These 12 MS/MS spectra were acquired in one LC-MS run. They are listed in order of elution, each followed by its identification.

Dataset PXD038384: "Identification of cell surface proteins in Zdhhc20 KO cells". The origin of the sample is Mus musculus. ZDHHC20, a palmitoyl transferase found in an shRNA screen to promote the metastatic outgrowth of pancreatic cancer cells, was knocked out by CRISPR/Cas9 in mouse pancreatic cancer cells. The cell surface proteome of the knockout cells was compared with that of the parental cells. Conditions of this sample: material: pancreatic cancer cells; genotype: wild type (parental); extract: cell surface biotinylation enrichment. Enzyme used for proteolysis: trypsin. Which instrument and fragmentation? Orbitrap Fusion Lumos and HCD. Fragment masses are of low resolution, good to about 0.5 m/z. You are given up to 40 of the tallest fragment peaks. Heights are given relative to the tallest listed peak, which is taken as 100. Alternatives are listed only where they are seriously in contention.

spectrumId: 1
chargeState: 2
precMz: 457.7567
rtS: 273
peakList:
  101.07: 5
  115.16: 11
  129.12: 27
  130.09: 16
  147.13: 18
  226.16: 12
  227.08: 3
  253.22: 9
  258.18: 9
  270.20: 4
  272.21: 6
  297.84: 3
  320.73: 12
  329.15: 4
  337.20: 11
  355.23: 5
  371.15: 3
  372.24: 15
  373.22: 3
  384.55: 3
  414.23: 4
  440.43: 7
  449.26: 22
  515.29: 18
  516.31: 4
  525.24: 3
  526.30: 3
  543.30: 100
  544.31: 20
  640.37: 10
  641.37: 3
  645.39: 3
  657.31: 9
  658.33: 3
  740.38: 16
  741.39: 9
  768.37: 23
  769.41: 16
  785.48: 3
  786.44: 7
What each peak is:
ion	m/z
y1	147.13
y3	372.24
y6	645.39
b2	270.20
b4	414.23
b5	543.30
b6	640.37
b6(2+)	320.73
b7	768.37
y1-H2O	129.12
y2-NH3	258.18
y3-NH3	355.23
b2-NH3	253.22
b5-H2O	525.24
b5-NH3	526.30
a3	329.15
a5	515.29
a7	740.38
y3 M+1	373.22
b5 M+1	544.31
b6 M+1	641.37
Candidates, best first:
* LRSGEPQK 0.95

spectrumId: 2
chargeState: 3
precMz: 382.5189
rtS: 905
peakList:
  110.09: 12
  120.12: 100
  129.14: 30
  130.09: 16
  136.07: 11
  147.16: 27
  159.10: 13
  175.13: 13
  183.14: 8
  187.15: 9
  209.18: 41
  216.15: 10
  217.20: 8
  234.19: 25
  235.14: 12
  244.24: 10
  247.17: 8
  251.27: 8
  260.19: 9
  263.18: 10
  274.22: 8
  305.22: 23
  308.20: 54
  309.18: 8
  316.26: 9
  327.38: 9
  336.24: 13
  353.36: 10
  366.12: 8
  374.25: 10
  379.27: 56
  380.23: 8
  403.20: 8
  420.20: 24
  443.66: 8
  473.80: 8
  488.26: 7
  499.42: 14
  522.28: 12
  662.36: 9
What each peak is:
ion	m/z
y1	147.16
y2	234.19
y3	305.22
b2	209.18
b3	308.20
b4	379.27
y1-H2O	129.14
y2-H2O	216.15
y4-NH3	403.20
immonium H	110.09
immonium F	120.12
b4 M+1	380.23
Candidates, best first:
* AHVAPCFDASK 0.99

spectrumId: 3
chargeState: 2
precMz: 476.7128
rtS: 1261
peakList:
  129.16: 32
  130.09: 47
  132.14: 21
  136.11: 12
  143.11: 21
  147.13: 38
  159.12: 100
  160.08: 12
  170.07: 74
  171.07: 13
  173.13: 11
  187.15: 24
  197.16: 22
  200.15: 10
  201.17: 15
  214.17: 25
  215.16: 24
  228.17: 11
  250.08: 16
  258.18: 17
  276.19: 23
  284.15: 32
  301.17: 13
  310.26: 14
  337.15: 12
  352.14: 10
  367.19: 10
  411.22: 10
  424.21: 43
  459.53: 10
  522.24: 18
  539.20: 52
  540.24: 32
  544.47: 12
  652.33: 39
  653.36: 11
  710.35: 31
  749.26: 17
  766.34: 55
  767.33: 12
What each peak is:
ion	m/z
y1	147.13
y2	250.08
y3	337.15
y4	424.21
y5	539.20
y6	652.33
y7	766.34
b2	301.17
y1-H2O	129.16
y1-NH3	130.09
y5-NH3	522.24
b2-NH3	284.15
y6 M+1	653.36
y7 M+1	767.33
Candidates, best first:
* WNIDSSCK 0.99

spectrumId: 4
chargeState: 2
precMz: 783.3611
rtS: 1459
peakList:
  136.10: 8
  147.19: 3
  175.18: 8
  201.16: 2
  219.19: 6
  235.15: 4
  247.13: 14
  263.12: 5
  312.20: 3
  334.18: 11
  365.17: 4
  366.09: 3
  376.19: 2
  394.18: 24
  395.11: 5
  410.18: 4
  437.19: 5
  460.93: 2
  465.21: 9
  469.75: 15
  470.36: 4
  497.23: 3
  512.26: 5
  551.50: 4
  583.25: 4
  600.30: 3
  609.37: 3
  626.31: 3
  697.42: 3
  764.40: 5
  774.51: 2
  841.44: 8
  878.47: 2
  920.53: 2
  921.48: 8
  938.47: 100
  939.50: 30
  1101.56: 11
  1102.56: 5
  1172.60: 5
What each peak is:
ion	m/z
y1	175.18
y2	312.20
y4	512.26
y5	626.31
y6	697.42
y8	841.44
y9	938.47
y9(2+)	469.75
y10	1101.56
y10(2+)	551.50
y11	1172.60
b2	247.13
b3	394.18
b4	465.21
y5-NH3	609.37
y9-H2O	920.53
y9-NH3	921.48
b3-H2O	376.19
b7-H2O	764.40
a2	219.19
a4	437.19
a5	600.30
p-H2O(2+)	774.51
immonium Y	136.10
b3 M+1	395.11
y9 M+1	939.50
y10 M+1	1102.56
Candidates, best first:
* MDFAYPGSANSLHR 0.99

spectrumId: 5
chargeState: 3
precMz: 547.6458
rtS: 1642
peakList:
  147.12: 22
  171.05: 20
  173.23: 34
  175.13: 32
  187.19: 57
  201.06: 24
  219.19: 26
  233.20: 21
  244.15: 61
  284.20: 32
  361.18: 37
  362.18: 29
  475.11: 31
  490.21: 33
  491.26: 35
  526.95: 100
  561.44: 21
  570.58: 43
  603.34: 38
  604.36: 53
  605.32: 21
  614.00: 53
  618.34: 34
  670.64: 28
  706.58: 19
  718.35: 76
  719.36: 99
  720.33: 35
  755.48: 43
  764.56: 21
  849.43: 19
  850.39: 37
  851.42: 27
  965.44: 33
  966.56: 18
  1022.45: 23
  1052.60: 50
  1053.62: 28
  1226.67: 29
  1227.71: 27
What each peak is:
ion	m/z
y1	147.12
y5	561.44
y6	618.34
y7	755.48
y10	1052.60
y10(2+)	526.95
y11(2+)	570.58
y12	1226.67
y12(2+)	614.00
y13(2+)	670.64
y15(2+)	764.56
b2	201.06
a2	173.23
y10 M+1	1053.62
y12 M+1	1227.71
Candidates, best first:
* ISTISSPSLHGLTSLK 0.99

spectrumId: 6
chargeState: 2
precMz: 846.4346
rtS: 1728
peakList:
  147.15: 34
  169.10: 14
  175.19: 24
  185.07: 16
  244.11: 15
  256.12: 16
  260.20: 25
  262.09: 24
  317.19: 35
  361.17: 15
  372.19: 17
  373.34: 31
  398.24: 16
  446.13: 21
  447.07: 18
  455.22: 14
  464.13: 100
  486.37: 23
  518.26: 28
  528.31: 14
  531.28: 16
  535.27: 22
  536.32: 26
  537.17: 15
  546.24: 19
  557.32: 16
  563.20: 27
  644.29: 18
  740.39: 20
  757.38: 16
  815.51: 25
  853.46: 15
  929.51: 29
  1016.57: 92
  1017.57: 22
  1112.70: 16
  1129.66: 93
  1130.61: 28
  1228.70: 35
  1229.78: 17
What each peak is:
ion	m/z
y1	147.15
y2	260.20
y3	373.34
y4	486.37
y7	815.51
y8	929.51
y9	1016.57
y10	1129.66
y11	1228.70
b3	317.19
b4	464.13
b5	563.20
y10-NH3	1112.70
b2-H2O	185.07
b4-H2O	446.13
b5-NH3	546.24
a2	175.19
a5	535.27
y9 M+1	1017.57
y10 M+1	1130.61
y11 M+1	1229.78
Candidates, best first:
* DSNM(+15.99)VLSNSNQLLLK 0.99

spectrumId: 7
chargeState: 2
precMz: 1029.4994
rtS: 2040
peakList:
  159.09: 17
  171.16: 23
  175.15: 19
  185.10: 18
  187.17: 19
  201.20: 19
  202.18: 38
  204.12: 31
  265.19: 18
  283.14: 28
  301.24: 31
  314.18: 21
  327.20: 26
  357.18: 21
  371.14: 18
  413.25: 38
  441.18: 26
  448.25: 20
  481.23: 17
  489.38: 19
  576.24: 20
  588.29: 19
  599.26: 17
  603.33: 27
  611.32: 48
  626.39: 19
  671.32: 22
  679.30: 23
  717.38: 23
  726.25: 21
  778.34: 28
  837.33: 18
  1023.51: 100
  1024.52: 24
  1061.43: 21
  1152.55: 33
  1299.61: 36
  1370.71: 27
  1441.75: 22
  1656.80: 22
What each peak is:
ion	m/z
y4	448.25
y5	611.32
y6	726.25
y9	1023.51
y10	1152.55
y11	1299.61
y12	1370.71
y13	1441.75
y16	1656.80
b2	202.18
b3	301.24
y3-H2O	327.20
b2-NH3	185.10
b3-H2O	283.14
b5-H2O	441.18
b7-H2O	599.26
b8-NH3	671.32
y9 M+1	1024.52
Candidates, best first:
* NSVTGGTAAFEPSLDYCVVK 0.99

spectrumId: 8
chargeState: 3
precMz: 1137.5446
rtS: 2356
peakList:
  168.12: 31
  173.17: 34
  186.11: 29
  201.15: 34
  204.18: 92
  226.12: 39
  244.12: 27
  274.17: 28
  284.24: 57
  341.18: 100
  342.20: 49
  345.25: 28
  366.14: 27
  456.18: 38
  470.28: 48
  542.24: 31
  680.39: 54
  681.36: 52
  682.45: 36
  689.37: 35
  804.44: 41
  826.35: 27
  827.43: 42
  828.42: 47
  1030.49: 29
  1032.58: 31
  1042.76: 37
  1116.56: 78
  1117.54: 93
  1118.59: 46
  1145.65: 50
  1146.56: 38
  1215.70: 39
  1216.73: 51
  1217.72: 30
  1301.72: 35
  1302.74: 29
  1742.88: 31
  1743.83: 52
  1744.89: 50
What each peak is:
ion	m/z
y2	284.24
y4	470.28
y6	680.39
y7	827.43
y10	1116.56
y11	1215.70
b7	689.37
b7(2+)	345.25
b16	1742.88
y3-NH3	366.14
Candidates, best first:
* LGEGQFGEVHLCEVEDPQDLVSSDFPISVHK 0.90

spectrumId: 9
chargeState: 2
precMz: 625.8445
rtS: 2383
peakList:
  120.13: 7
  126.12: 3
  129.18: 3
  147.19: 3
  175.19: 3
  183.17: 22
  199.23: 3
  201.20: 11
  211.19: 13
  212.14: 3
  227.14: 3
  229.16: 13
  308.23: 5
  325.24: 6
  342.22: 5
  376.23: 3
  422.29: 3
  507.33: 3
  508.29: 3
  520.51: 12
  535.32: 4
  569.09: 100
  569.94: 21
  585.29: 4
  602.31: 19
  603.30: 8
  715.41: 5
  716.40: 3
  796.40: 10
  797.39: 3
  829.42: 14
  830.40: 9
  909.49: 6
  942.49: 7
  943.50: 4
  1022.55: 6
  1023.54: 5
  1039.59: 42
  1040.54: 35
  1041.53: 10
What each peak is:
ion	m/z
y1	147.19
y4	508.29
y7	796.40
y8	909.49
y9	1022.55
b2	229.16
b3	342.22
y1-H2O	129.18
b2-H2O	211.19
a2	201.20
a7	715.41
immonium F	120.13
y7 M+1	797.39
y9 M+1	1023.54
Candidates, best first:
* VELLGCQFTLK 0.90

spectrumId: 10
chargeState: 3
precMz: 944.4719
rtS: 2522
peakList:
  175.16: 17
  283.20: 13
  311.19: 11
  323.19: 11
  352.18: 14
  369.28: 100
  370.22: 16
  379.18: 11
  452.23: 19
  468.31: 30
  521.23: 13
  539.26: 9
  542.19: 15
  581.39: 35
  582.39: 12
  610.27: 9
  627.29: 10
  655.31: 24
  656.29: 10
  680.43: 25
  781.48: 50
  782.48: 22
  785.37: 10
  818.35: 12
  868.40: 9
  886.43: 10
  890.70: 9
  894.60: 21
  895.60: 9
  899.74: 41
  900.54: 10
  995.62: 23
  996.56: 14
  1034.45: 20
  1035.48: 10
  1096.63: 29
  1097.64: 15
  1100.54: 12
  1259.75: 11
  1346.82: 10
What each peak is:
ion	m/z
y1	175.16
y3	369.28
y4	468.31
y5	581.39
y6	680.43
y7	781.48
y8	894.60
y9	995.62
y10	1096.63
y11	1259.75
y12	1346.82
y16(2+)	899.74
b2	311.19
b4	542.19
b5	655.31
b6	818.35
b8	1034.45
b14(2+)	868.40
y3-NH3	352.18
y16-H2O(2+)	890.70
a2	283.20
a5	627.29
y3 M+1	370.22
y5 M+1	582.39
b5 M+1	656.29
y7 M+1	782.48
y8 M+1	895.60
y9 M+1	996.56
b8 M+1	1035.48
y10 M+1	1097.64
Candidates, best first:
* YFCQLYTDPPQESYTTITVLVPPR 0.99

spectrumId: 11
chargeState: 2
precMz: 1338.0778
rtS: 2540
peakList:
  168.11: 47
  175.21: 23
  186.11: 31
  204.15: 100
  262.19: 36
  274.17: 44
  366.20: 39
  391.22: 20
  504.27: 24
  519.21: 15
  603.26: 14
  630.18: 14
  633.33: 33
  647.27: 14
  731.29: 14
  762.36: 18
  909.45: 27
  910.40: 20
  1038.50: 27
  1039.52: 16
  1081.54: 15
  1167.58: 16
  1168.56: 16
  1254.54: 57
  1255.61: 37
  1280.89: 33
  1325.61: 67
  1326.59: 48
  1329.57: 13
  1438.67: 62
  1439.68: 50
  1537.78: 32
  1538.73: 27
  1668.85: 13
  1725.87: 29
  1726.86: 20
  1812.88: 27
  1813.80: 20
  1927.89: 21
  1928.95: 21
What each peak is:
ion	m/z
y1	175.21
y3	391.22
y4	504.27
y5	633.33
y6	762.36
y7	909.45
y8	1038.50
y9	1167.58
y10	1254.54
y11	1325.61
y12	1438.67
y13	1537.78
y14	1668.85
y15	1725.87
y16	1812.88
y17	1927.89
b5	519.21
b6	647.27
b6-NH3	630.18
b7-NH3	731.29
y2 or a3	262.19
y7 M+1	910.40
y8 M+1	1039.52
y10 M+1	1255.61
y11 M+1	1326.59
y12 M+1	1439.68
y13 M+1	1538.73
y15 M+1	1726.86
y16 M+1	1813.80
y17 M+1	1928.95
Candidates, best first:
* ASMDNQTDSGMVLASEEFEELESR 0.99

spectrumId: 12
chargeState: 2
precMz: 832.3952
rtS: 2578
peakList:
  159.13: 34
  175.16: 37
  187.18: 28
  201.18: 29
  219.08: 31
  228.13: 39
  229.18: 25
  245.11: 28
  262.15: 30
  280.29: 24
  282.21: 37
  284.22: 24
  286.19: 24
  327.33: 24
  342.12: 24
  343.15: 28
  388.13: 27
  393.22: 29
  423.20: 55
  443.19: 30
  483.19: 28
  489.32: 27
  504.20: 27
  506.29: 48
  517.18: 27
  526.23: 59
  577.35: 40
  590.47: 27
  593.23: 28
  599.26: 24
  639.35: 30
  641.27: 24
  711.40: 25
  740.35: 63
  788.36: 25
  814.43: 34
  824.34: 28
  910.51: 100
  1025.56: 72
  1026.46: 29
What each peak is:
ion	m/z
y1	175.16
y2	262.15
y3	393.22
y4	506.29
y5	577.35
y6	740.35
y8	910.51
y9	1025.56
b4	423.20
b5	526.23
b6	639.35
y2-NH3	245.11
y4-NH3	489.32
a3	280.29
y9 M+1	1026.46
Candidates, best first:
* (-17.03)-QPVDCLDGLYALMSR 0.99